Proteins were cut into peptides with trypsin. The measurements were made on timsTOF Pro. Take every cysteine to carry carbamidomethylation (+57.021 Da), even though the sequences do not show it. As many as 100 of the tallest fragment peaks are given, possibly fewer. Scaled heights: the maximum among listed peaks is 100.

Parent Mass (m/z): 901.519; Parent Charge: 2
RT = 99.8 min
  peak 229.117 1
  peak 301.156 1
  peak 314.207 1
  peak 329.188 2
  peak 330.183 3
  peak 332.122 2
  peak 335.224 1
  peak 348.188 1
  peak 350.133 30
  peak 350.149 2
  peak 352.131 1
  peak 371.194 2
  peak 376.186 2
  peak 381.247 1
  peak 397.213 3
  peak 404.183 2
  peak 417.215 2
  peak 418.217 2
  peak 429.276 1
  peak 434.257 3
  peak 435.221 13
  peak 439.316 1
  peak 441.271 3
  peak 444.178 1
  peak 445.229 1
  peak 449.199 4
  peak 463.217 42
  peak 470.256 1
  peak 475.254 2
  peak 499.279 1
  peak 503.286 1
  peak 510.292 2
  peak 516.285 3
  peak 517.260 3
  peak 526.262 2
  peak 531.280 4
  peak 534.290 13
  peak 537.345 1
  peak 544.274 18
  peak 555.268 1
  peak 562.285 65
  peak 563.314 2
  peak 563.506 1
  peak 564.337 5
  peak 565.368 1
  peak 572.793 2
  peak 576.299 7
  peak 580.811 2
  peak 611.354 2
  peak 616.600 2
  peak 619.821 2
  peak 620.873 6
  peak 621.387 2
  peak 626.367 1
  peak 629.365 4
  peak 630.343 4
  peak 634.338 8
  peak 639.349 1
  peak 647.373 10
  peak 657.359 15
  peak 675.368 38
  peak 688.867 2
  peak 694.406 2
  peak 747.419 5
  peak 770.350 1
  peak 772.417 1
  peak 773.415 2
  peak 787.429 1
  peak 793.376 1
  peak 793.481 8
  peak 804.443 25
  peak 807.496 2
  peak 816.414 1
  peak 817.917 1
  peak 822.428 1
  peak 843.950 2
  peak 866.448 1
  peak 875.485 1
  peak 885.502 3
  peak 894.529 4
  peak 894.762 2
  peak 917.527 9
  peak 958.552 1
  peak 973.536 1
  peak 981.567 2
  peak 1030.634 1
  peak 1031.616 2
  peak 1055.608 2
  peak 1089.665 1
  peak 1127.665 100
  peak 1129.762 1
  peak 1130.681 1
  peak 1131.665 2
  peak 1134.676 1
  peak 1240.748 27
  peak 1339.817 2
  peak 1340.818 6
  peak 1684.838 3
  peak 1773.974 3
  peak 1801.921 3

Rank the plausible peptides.
SFDIVLPLLGLAEVTSK (prob. 99%)

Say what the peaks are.
229.117  internal-DI
332.122  b3-H2O
350.133  b3
371.194  internal-GLAE
376.186  internal-FDI
381.247  internal-PLLG
434.257  y4
435.221  a4
441.271  internal-DIVL
463.217  b4
475.254  internal-FDIV
534.290  a5
544.274  b5-H2O
562.285  b5
564.337  y11^2+
565.368  internal-PLLGLA
620.873  y12^2+
634.338  y6
647.373  a6
657.359  b6-H2O
675.368  b6
747.419  y7
772.417  b7
804.443  y8
885.502  b8
917.527  y9
1055.608  b10
1127.665  y11
1240.748  y12
1339.817  y13

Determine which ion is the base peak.
At m/z 1127.665: y11, corresponding to the last 11 residues (PLLGLAEVTSK), charge 1+.